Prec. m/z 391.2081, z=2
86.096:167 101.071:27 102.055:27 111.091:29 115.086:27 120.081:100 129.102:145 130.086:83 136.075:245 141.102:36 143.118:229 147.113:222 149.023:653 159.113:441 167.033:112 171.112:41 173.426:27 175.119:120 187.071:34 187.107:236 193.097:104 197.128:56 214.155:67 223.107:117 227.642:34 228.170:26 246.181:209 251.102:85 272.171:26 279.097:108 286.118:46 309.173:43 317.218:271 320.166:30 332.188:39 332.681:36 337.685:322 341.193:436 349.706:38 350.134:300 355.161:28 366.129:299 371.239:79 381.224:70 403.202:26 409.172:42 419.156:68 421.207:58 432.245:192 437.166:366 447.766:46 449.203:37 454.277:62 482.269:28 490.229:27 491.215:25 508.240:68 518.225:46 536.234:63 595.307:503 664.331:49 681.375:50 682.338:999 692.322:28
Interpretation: VSYDAVK
Reliability: 99%
Alternatives: none close
Modifications: none | Mass error: -0.2 ppm | Share of listed intensity explained: 63% | Bonds covered: 6 of 6 | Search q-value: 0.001 | Observed mass: 780.402 Da | Residues the ladder does not order: none
Marked peaks: 147.113 (y1) | 246.181 (y2) | 317.218 (y3) | 432.245 (y4) | 595.307 (y5) | 682.338 (y6) | 187.107 (b2) | 536.234 (b5) | 129.102 (y1-H2O) | 130.086 (y1-NH3) | 228.170 (y2-H2O) | 664.331 (y6-H2O) | 518.225 (b5-H2O) | 159.113 (a2) | 508.240 (a5) | 143.118 (int(AV-CO)) | 171.112 (int(AV)) | 187.071 (int(DA)) | 223.107 (int(SY-CO)) | 251.102 (int(SY)) | 279.097 (int(YD)) | 350.134 (int(YDA)) | 366.129 (int(SYD)) | 437.166 (int(SYDA)) | 449.203 (int(YDAV)) | 136.075 (Y immonium)

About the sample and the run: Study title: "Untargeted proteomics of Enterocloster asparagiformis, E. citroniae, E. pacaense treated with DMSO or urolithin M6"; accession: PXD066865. Conditions of this sample: material: cell lysate; treatment: vehicle (DMSO); time: 4 h. Protein cleavage by trypsin. Instrument | Orbitrap Fusion.